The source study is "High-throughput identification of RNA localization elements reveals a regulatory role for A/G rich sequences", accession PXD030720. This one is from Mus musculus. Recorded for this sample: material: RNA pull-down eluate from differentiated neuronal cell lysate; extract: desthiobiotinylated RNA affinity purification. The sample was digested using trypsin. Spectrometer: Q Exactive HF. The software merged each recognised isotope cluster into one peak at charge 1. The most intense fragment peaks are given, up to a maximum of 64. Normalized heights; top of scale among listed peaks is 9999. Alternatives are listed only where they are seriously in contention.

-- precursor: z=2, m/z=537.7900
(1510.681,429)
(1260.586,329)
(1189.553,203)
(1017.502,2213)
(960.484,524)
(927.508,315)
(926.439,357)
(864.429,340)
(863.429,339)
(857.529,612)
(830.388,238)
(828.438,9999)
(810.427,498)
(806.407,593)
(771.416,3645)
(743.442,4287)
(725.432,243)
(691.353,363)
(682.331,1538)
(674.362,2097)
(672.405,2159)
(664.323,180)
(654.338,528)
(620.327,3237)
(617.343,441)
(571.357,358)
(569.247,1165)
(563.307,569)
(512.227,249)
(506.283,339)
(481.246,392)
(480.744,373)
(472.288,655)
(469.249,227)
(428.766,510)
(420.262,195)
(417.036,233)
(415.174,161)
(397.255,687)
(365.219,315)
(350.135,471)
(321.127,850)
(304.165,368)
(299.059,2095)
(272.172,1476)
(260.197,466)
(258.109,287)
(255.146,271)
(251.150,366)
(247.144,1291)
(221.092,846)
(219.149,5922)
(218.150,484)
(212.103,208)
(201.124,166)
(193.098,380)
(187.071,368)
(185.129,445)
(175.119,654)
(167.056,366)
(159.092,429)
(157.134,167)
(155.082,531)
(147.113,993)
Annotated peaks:
- 147.113: y1
- 260.197: y2
- 397.255: y3
- 617.343: y5
- 674.362: y6
- 771.416: y7
- 828.438: y8
- 927.508: y9
- 247.144: b2
- 304.165: b3
- 219.149: a2
- 155.082: internal GP
- 193.098: internal GY-CO
- 212.103: internal GPG
- 221.092: internal GY
- 251.150: internal HL
- 415.174: internal GGYH
- 512.227: internal PGGYH
Candidates, best first:
1. FVGPGGYHLK, confident, 99%
PTMs: none | Elemental formula: C52H75N13O12 | Precursor error: -0.3 ppm | Intensity explained: 47% | Bond coverage: 8 of 9 | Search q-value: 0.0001 | Organism: Mus musculus